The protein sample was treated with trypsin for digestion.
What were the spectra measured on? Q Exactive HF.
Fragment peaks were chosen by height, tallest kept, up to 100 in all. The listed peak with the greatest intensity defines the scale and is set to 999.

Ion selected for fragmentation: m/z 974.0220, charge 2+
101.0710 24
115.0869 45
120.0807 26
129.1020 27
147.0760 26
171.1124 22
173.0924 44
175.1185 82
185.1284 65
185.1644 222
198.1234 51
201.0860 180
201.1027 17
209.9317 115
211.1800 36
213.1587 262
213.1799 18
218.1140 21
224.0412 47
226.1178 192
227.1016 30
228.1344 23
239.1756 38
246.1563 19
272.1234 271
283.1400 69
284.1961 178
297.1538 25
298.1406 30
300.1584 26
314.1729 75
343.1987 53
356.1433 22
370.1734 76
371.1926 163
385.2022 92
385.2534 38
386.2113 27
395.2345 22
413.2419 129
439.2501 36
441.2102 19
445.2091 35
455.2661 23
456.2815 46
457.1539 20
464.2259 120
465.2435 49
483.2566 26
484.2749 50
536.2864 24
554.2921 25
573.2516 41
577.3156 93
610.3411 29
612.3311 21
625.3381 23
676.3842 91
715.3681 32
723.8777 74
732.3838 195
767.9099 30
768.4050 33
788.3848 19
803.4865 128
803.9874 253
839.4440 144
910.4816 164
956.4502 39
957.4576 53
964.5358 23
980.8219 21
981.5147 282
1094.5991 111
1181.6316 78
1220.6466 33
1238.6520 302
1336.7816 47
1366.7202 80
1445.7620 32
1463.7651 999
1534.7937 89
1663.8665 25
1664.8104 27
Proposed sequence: VIAEAPQGSIAAYVISMAR (high, 99%)
Modified residues: none; Molecular formula: C86H143N23O26S; Monoisotopic mass: 1946.0295 Da; Error: -0.0 ppm; Backbone bonds with an ion: 16 of 18; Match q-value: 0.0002; Residues the ladder does not order: V1-I2, S16-M17
Annotation:
  1463.7651 y14
  1238.6520 y12
  981.5147 y9
  272.1234 int(AEA)
  213.1587 b2
  185.1644 a2
  732.3838 y14^2
  226.1178 int(PQ)
  201.0860 int(AE)
  284.1961 b3
  910.4816 y8
  839.4440 y7
  413.2419 b4
  464.2259 y4
  1094.5991 y10
  577.3156 y5
  676.3842 y6
  1534.7937 y15
  175.1185 y1
  1366.7202 y13
  1181.6316 y11
  370.1734 int(PQGS)
  314.1729 int(IAE)
  723.8777 y14-17^2
  283.1400 int(PQG)
  185.1284 int(IA)
  343.1987 int(SIAA)
  198.1234 int(PQ-28)
  484.2749 b5
  456.2815 a5
  173.0924 int(AE-28)
  1220.6466 y12-18
  768.4050 y15^2 13C
  1445.7620 y14-18
  298.1406 int(EAP)
  767.9099 y15^2
  483.2566 int(PQGSI)
  297.1538 int(APQ)
  1663.8665 y16
  554.2921 int(PQGSIA)
  101.0710 imm Q
  395.2345 b4-18
  246.1563 y2